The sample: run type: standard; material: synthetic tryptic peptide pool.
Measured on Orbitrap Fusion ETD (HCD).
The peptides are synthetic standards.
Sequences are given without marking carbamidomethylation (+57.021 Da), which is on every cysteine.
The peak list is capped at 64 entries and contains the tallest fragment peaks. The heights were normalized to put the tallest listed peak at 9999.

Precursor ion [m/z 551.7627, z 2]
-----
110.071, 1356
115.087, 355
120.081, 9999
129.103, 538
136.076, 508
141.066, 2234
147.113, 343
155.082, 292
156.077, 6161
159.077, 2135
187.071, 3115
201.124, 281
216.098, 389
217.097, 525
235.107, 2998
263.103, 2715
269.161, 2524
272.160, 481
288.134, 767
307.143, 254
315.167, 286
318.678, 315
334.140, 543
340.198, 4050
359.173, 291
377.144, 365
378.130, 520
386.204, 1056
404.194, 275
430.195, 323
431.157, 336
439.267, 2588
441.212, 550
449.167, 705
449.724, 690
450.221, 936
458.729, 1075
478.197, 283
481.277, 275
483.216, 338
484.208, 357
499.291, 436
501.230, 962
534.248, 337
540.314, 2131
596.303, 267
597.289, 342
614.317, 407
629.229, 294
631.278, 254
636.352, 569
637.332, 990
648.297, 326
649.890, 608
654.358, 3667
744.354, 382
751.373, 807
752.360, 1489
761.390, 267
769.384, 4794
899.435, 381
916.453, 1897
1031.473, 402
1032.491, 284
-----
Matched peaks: 110.07: imm. H, 120.08: imm. F, 156.08: y1, 159.08: a2, 187.07: b2, 201.12: int. TV, 216.10: int. NT, 235.11: int. DF-CO, 263.10: int. DF, 269.16: y2, 272.16: int. TVA, 315.17: int. NTV, 318.68: y6-H2O²⁺, 334.14: b3, 340.20: y3, 377.14: int. FDN, 378.13: int. DFD, 386.20: int. NTVA, 430.20: int. DNTV, 431.16: b4-H2O, 439.27: y4, 449.17: b4, 449.72: y8-H2O²⁺, 450.22: y8-NH3²⁺, 458.73: y8²⁺, 478.20: int. FDNT, 540.31: y5, 636.35: y6-H2O, 637.33: y6-NH3, 654.36: y6, 751.37: y7-H2O, 752.36: y7-NH3, 769.38: y7, 916.45: y8, 1031.47: y9, 1032.49: y9 13C
Peptide call: ADFDNTVAIH (confidence 99%)
Monoisotopic mass: 1101.5091 Da | Precursor mass error: +1.6 ppm | Intensity explained: 83% | Cleavages seen: 9 of 9 | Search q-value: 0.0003 | Observed mass: 1101.511 Da | Order taken from the database: none